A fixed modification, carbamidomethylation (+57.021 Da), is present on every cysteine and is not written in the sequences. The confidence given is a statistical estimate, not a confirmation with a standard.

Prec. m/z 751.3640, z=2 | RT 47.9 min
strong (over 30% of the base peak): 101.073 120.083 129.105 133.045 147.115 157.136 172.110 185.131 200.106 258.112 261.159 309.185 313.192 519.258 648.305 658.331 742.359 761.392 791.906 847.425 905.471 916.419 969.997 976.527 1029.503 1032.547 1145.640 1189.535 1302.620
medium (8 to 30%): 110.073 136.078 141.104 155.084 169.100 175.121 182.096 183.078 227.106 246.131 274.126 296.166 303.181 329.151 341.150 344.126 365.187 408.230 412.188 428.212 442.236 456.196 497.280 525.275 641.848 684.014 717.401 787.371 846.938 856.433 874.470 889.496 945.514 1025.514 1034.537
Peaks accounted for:
a1: 101.073
immonium F: 120.083
y1-H2O: 129.105
immonium C(cam): 133.045
immonium Y: 136.078
y1: 147.115
a2: 172.110
b2-H2O: 182.096
b2-NH3: 183.078
b2: 200.106
y2: 261.159
b3-NH3: 296.166
b3: 313.192
y3: 408.230
b4-NH3: 456.196
y5: 658.331
prec-H2O(2+): 742.359
y6: 787.371
y7: 916.419
y8: 1029.503
y9: 1189.535
y10: 1302.620
Sequences that fit: {"QALCIEESYFNK": "99%"}
Formula: C66H100N16O22S
Explained intensity: 43%
Species: Brochothrix thermosphacta
Observed mass: 1500.713 Da
Stretches of unproven order: Q1-A2, S8-Y9
Probably mixed in: LAQEVQGNEHISALIESEQR (3+, m/z 751.06): y1 175.121, b2 185.131, y2 303.181, b4 442.236, y4 519.258, y5 648.305, y6 761.392, y7 874.470, y8 945.514, y9 1032.547, y10 1145.640

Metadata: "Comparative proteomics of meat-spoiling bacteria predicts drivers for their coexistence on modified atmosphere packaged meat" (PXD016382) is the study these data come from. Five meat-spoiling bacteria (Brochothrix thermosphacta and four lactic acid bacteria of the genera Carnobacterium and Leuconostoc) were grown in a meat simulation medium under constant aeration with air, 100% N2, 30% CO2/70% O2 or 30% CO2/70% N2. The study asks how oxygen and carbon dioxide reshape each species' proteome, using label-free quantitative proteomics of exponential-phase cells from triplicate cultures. Proteins were cut into peptides with trypsin. Fragmentation by HCD; spectra measured on Q Exactive HF-X.